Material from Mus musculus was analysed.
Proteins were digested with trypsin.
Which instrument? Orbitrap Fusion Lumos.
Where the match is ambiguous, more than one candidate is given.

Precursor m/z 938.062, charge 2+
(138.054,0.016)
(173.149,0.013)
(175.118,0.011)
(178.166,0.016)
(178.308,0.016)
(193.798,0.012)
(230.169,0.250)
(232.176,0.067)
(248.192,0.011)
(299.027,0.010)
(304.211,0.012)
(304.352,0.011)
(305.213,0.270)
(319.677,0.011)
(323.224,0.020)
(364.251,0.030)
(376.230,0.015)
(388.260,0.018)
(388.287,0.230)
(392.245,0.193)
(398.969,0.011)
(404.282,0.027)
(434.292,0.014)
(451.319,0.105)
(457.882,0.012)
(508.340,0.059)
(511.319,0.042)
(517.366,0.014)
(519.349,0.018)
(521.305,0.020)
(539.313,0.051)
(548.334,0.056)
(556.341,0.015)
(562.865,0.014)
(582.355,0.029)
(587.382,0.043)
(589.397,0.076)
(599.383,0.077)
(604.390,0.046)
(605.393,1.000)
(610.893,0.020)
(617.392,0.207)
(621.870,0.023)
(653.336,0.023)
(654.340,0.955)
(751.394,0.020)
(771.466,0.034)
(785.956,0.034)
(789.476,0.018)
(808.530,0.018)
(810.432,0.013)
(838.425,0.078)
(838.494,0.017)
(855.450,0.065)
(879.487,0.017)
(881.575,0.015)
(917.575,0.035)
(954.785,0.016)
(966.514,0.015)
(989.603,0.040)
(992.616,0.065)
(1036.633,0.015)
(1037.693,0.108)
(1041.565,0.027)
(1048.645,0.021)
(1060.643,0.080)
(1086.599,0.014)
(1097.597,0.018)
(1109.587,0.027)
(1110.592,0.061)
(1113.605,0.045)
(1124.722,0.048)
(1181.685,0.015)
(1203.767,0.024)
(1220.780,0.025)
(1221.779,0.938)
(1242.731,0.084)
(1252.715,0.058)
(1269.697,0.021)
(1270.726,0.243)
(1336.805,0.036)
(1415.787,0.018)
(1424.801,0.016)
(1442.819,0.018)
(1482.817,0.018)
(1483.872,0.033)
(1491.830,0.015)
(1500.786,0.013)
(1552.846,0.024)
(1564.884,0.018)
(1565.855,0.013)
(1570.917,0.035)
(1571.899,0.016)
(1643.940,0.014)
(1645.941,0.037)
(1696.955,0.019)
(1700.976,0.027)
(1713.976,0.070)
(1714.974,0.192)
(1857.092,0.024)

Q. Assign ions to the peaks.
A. 451.319 -> y1, 508.340 -> y2, 605.393 -> y3, 1037.693 -> y4, 519.349 -> y4²⁺, 1124.722 -> y5, 562.865 -> y5²⁺, 1221.779 -> y6, 1336.805 -> y7, 1483.872 -> y8, 392.245 -> b1, 539.313 -> b2, 654.340 -> b3, 751.394 -> b4, 838.425 -> b5, 1270.726 -> b6, 1424.801 -> b8, 434.292 -> y1-NH3, 587.382 -> y3-H2O, 1203.767 -> y6-H2O, 521.305 -> b2-H2O, 1252.715 -> b6-H2O, 364.251 -> a1, 511.319 -> a2, 810.432 -> a5, 1242.731 -> a6, 599.383 -> int. PSK[+304.2071]-H2O, 617.392 -> int. PSK[+304.2071], 771.466 -> int. PSK[+304.2071]PG, 305.213 -> cleaved tag

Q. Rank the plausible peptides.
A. [+304.2071]-SFDPSK[+304.2071]PGK[+304.2071]
Assignment confidence: 0.99

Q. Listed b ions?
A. b1, b2, b3, b4, b5, b6 and b8.

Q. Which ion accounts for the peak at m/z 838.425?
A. That peak, m/z 838.425, is b5: the first 5 residues (SFDPS), charge 1+.

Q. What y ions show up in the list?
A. y1, y2, y3, y4, y5, y6, y7 and y8.